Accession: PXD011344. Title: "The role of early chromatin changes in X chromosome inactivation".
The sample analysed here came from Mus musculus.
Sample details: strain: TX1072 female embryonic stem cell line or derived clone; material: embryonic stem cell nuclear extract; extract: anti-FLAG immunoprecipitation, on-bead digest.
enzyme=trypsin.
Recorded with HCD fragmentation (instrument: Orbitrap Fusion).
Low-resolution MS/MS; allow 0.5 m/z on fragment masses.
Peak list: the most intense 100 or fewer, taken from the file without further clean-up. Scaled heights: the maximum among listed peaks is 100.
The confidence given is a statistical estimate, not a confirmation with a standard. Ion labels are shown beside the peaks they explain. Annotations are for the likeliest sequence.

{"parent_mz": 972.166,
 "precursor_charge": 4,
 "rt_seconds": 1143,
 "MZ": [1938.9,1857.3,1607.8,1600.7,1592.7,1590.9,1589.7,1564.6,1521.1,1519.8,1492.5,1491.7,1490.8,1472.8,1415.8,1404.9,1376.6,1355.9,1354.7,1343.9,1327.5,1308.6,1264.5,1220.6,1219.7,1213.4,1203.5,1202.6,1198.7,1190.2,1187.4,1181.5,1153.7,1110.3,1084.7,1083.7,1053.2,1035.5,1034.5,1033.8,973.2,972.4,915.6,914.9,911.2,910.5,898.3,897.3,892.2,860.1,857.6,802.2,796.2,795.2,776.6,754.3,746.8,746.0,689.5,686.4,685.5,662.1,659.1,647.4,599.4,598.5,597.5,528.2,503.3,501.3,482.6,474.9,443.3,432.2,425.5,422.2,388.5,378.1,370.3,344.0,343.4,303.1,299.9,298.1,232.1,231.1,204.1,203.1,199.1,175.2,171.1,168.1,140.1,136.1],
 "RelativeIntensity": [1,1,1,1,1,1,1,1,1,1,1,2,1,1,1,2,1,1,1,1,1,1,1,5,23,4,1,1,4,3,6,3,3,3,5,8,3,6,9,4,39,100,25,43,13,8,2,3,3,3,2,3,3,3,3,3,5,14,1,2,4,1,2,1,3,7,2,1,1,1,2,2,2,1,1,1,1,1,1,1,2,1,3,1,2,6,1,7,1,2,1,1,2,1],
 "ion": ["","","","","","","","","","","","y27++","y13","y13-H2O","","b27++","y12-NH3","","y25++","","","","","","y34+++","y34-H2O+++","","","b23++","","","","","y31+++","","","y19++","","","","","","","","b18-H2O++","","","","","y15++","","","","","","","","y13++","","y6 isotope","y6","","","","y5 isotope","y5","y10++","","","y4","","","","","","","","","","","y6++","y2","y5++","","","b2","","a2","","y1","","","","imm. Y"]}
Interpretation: TEPTEDSGSHHSSEGNEGTEVEVPAEDDDYSPPTKR
Posterior probability: 99%
Calculated mass: 3884.6369 Da
Share of listed intensity explained: 26%
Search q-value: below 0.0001
Source protein: General transcription factor II I (Gtf2i, G3UYJ6)
Location: 206-241
Precursor neutral mass: 3884.635 Da
Residues the ladder does not order: T1-E2, P3-E5, D6-S9, S12-E17, G18-V21, E22-V23, P24-E26, D28-Y30, P33-T34